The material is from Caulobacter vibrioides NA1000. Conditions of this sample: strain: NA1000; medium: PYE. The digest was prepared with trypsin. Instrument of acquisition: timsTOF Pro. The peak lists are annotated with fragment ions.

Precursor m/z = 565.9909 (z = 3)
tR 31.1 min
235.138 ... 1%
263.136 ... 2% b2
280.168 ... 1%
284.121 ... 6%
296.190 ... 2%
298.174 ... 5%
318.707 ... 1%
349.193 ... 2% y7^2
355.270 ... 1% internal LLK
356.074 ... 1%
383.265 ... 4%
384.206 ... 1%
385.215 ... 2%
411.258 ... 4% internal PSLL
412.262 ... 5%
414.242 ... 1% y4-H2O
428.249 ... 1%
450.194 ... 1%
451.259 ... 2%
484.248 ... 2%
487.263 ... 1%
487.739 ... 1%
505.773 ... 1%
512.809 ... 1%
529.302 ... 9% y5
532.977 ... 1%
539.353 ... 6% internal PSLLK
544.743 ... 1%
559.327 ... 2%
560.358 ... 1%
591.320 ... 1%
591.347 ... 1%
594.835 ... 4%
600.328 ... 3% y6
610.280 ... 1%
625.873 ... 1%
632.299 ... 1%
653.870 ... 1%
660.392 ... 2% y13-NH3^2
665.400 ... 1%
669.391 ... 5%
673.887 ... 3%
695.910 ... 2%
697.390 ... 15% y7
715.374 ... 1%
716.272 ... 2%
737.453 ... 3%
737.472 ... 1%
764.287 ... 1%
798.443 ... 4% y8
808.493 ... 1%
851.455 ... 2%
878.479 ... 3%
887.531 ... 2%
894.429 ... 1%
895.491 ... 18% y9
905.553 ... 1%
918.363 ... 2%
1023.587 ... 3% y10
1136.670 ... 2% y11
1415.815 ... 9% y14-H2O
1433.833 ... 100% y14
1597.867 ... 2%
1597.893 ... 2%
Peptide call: VYPSLLKPTPAPGEVK (very high)
Mods: none
Elemental formula: C80H130N18O22
Mass error: -5.8 ppm
Backbone bonds with an ion: 8 of 15
Protein match: Molybdopterin-guanine dinucleotide biosynthesis protein A (CCNA_02098, A0A0H3C9I1)
Residues: 234-249
Species: Caulobacter vibrioides
Neutral mass: 1694.951 Da
Termini: one end was not made by the enzyme
Order not shown by the fragments: V1-Y2, P3-L5, P12-K16